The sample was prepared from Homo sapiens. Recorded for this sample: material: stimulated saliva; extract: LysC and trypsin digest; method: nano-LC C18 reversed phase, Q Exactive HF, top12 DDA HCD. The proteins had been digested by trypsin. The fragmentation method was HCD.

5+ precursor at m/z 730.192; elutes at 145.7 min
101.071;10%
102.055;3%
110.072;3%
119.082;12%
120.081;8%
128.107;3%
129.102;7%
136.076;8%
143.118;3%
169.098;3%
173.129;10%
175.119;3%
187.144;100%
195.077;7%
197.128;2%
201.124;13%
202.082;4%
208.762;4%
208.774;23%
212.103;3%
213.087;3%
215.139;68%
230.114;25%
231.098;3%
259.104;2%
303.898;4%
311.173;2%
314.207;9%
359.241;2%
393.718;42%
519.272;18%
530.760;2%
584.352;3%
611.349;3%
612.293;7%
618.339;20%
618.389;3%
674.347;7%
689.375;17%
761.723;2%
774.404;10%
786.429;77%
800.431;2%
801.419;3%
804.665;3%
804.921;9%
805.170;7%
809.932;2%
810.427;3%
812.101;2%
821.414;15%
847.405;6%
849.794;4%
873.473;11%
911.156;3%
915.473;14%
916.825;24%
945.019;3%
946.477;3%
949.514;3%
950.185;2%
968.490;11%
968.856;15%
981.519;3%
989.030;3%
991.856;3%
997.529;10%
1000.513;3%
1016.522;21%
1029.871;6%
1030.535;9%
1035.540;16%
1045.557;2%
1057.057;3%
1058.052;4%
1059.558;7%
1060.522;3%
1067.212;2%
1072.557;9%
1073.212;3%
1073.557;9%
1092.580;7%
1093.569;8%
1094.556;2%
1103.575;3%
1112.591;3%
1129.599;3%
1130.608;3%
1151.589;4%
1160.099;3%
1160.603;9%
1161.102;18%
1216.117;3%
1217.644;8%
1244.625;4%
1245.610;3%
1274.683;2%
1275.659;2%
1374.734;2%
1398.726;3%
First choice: TLVTQNSGVEALIHAILRAGDKDDITEPAVC(+57.02)ALR [99%]
Formula: C156H264N46O52S; Calculated monoisotopic mass: 3645.9148 Da; Protein match: Junction plakoglobin (JUP, P14923); Organism: Homo sapiens; Neutral mass: 3645.924 Da; Residues whose order the peaks leave open: T1-L2, T4-Q5, S7-G8, V9-E10, L17-D23, A32-L33
Assignments: a2 at 187.144, y7 at 786.429, b2 at 215.139, y7(2+) at 393.718, TQ internal at 230.114, y9 at 1016.522, y5 at 618.339, y4 at 519.272, y21(2+) at 1161.102, y6 at 689.375, y29(3+) at 1035.540, y8 at 915.473, VT internal at 201.124, y24(3+) at 873.473, VT-28 internal at 173.129, y21(3+) at 774.404, y28(3+) at 997.529, Imm-Q at 101.071, b3 at 314.207, y22(2+) at 1217.644, y20(2+) at 1092.580, y23(3+) at 849.794, y11 at 1244.625, NS internal at 202.082, y10-17 at 1112.591, PA internal at 169.098, TE internal at 231.098, TQ-18 internal at 212.103, Imm-H at 110.072, Imm-E at 102.055, y1 at 175.119, b8 at 801.419, y18(2+) at 1000.513, y10+i at 1130.608, y10 at 1129.599, y19(2+) at 1057.057, y26(3+) at 949.514, TE-18 internal at 213.087, y22(3+) at 812.101, NSG internal at 259.104, y3 at 359.241, b2-18 at 197.128